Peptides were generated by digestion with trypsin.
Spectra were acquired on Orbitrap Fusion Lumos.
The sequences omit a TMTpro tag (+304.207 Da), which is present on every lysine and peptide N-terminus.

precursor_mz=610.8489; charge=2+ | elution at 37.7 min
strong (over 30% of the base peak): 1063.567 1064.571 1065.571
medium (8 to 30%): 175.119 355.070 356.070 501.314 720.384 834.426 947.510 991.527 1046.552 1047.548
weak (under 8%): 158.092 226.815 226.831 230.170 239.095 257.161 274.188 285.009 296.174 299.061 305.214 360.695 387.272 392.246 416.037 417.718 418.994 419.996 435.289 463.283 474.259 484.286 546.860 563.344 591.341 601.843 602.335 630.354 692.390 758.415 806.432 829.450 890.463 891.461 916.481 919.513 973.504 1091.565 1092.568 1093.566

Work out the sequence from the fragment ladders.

Neutral precursor mass: 1219.683 Da, from m/z 610.8489 at charge 2+.

y ladder from the C-terminus, baseline water + proton = 19.018:
y1 175.119: +156.101 = R
y2 274.188: +99.069 = V
y3 387.272: +113.084 = L/I
y4 501.314: +114.042 = N
y5 630.354: +129.040 = E
y6 758.415: +128.061 = Q
y7 829.450: +71.035 = A
Last y -> MH+ (whole peptide): 391.24 = S with the terminal +304.21

The b-ion series, read from the N-terminus, with a start of 1.007 (one proton):
b1 392.246: +391.239 = S with the terminal +304.21
b2 463.283: +71.037 = A
b3 591.341: +128.058 = Q
b4 720.384: +129.043 = E
b5 834.426: +114.042 = N
b6 947.510: +113.084 = L/I
What is left from the last b ion to MH+ less water: 255.17 = tentatively R + V, order unknown

This spectrum was matched to SAQENLVR, which has a computed mass of 1219.685 Da. Caveat: nothing in these steps tells L from I.

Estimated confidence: 0.99
Annotated peaks:
175.119	y_1
274.188	y_2
387.272	y_3
501.314	y_4
630.354	y_5
758.415	y_6
829.450	y_7
392.246	b_1
463.283	b_2
591.341	b_3
720.384	b_4
834.426	b_5
947.510	b_6
158.092	y_1-NH3
257.161	y_2-NH3
484.286	y_4-NH3
435.289	a_2
563.344	a_3
692.390	a_4
806.432	a_5
919.513	a_6
601.843	prec-H2O++
602.335	prec-NH3++
305.214	cleaved tag